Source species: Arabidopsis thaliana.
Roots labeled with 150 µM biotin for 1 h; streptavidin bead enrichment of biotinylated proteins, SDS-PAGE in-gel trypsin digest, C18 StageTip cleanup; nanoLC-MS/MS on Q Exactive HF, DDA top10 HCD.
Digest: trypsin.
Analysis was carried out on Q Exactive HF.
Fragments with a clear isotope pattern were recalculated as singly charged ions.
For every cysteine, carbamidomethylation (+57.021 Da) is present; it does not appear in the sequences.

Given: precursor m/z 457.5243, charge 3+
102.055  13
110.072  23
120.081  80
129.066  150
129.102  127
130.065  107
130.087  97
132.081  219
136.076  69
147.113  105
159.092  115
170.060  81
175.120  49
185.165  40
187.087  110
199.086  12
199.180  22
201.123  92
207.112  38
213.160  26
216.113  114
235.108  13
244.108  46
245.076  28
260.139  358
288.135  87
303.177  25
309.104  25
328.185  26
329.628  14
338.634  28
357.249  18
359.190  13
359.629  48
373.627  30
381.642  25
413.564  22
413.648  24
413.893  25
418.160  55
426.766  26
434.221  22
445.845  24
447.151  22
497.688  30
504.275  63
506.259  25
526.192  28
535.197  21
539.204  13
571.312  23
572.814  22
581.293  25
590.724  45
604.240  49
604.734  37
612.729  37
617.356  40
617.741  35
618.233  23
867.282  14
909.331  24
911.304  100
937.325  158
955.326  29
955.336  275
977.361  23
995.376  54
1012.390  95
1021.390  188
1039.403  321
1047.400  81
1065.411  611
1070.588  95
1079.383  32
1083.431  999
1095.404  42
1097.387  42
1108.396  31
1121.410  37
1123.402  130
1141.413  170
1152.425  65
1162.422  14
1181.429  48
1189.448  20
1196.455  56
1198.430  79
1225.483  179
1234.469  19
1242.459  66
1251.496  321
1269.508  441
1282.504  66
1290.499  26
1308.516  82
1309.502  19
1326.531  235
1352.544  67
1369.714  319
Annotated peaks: y1 +K (147.113), y4 +GTE (434.221), y5 +F (581.293), y8 +YE[Cation:Ca]T (1012.390), y9 +A (1083.431), y10 +W (1269.508), b2 +TW (288.135), b9 (1095.404), y1-H2O (129.102), y1-NH3 (130.087), y3-H2O (359.190), y8-NH3 (995.376), y8-H2O(2+) (497.688), y9-H2O (1065.411), y10-H2O (1251.496), a2 (260.139), internal AY-CO (207.112), internal AY (235.108), immonium E (102.055), immonium F (120.081), immonium Y (136.076), immonium W (159.092)
Proposed peptide: TWAYETFGTEK and a calcium ion in place of two protons (+37.947 Da), position not fixed by the fragments, 90%
Precursor neutral mass: 1369.551 Da